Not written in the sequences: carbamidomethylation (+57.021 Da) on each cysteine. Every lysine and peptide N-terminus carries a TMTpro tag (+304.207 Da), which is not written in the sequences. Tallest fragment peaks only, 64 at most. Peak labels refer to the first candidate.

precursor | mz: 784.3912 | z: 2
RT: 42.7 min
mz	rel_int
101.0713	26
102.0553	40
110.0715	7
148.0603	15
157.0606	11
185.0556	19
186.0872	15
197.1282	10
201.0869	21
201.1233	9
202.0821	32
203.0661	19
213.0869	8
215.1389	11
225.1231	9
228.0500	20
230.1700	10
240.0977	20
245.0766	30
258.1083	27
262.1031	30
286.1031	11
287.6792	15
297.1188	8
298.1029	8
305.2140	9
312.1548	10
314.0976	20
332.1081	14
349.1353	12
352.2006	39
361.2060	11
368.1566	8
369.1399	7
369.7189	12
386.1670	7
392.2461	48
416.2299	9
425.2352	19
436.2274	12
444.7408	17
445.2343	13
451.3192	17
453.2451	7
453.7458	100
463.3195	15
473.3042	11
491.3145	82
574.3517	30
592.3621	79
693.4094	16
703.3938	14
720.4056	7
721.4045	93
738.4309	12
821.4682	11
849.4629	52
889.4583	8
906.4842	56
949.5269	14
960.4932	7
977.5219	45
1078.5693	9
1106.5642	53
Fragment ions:
ion	m/z
b4	721.4045
b2	491.3145
b3	592.3621
b6	906.4842
b8	1106.5642
b5	849.4629
b1	392.2461
b7	977.5219
Imm-E	102.0553
internal SN	202.0821
b3-H2O	574.3517
y2-NH3	245.0766
y2	262.1031
internal EQ	258.1083
Imm-Q	101.0713
internal AE	201.0869
internal EQ-H2O	240.0977
a4	693.4094
internal QG	186.0872
y1	148.0603
a2	463.3195
a7	949.5269
b4-H2O	703.3938
y3-NH3	332.1081
y3	349.1353
b2-H2O	473.3042
a5	821.4682
a8	1078.5693
cleaved tag	305.2140
internal VT	201.1233
b6-NH3	889.4583
b7-NH3	960.4932
internal EQGA	386.1670
Candidate: SVTEQGAELSNE (99%)
Mods: only the fixed ones; Chemical formula: C58[13C]7H107N15[15N]2O27; Monoisotopic mass: 1566.7698 Da; Mass error: -1.2 ppm; Intensity explained: 66%; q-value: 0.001; Protein's organism: Homo sapiens; Observed mass: 1566.768 Da; Termini: one end was not made by the enzyme; Stretches of unproven order: none

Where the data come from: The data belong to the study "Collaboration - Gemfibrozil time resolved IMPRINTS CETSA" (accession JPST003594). The sample derives from Homo sapiens. Sample conditions: strain: PC3; fraction: 17. Peptides were produced with trypsin as the protease. Instrument: Q Exactive, HCD.